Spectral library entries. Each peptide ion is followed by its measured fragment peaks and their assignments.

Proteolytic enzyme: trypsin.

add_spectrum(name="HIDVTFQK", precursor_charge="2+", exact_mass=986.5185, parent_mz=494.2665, peaks=[(987.528,514,"prec"),(970.496,135),(850.469,292,"y7"),(841.417,83,"b7"),(774.378,207),(747.383,59),(737.382,510,"y6"),(730.384,71),(720.353,99,"y6-NH3"),(713.361,204,"b6"),(695.347,152,"b6-H2O"),(685.364,97,"a6"),(622.355,98,"y5"),(566.294,315,"b5"),(548.283,330,"b5-H2O"),(523.289,99,"y4"),(465.247,144,"b4"),(445.207,82),(437.247,59),(422.240,110,"y3"),(366.178,165,"b3"),(348.167,63,"b3-H2O"),(316.152,63,"internal-DVT"),(298.140,43,"internal-DVT-H2O"),(276.132,64,"internal-FQ"),(258.145,236,"y2-NH3"),(251.150,380,"b2"),(244.166,47),(240.135,79),(223.155,709,"a2"),(215.126,55),(187.141,193),(178.133,80),(147.113,285,"y1"),(138.066,58),(130.085,174,"y1-NH3"),(129.100,505),(120.081,437,"imm(F)"),(110.071,1000,"imm(H)"),(101.072,249,"imm(Q)")])
P(correct): 99%

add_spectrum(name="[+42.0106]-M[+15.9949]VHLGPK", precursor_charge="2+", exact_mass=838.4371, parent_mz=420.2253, peaks=[(821.463,130),(803.440,99),(775.451,333),(757.449,83),(653.268,161),(650.399,363,"y6"),(628.297,307),(605.342,260),(551.333,279,"y5"),(534.303,98,"y5-NH3"),(532.293,152),(500.235,86),(414.273,159,"y4"),(363.176,120),(301.185,257,"y3"),(251.121,98),(244.160,189),(235.108,94),(226.132,117),(219.142,108),(215.124,94),(207.112,172),(203.099,123),(201.123,96),(190.053,298,"b1"),(187.107,106),(183.142,141),(175.119,215),(173.120,108),(171.105,102),(159.105,198),(156.098,106),(147.112,261,"y1"),(145.076,92),(136.075,492),(130.077,203),(129.100,1000),(120.081,538),(116.070,145),(110.072,590,"imm(H)")])
P(correct): 99%